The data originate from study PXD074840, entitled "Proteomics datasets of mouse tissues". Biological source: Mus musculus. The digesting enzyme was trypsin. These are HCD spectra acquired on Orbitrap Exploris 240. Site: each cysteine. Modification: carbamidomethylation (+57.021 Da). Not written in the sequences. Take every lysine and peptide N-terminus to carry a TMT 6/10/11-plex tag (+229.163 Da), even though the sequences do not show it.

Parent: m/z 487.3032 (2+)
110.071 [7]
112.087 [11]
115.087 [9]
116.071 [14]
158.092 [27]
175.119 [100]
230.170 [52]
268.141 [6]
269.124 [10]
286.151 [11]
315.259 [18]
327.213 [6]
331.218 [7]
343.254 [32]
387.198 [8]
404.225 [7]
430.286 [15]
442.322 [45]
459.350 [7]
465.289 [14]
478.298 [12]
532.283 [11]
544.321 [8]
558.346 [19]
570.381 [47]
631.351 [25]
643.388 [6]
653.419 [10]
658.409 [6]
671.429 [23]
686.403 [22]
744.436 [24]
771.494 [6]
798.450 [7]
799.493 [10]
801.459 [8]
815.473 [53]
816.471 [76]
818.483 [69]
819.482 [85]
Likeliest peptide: IGSAIQR
Certainty: 80%
Not ruled out: other (20%)
Assigned peaks:
imm(R-NH3): 112.09
y1-NH3: 158.09
y1: 175.12
tag ion: 230.17
y2-NH3: 286.15
a1: 315.26
b1: 343.25
prec-H2O++: 478.30
b4: 558.35
y6: 631.35
b5-H2O: 653.42
b5: 671.43
a6: 771.49
b6: 799.49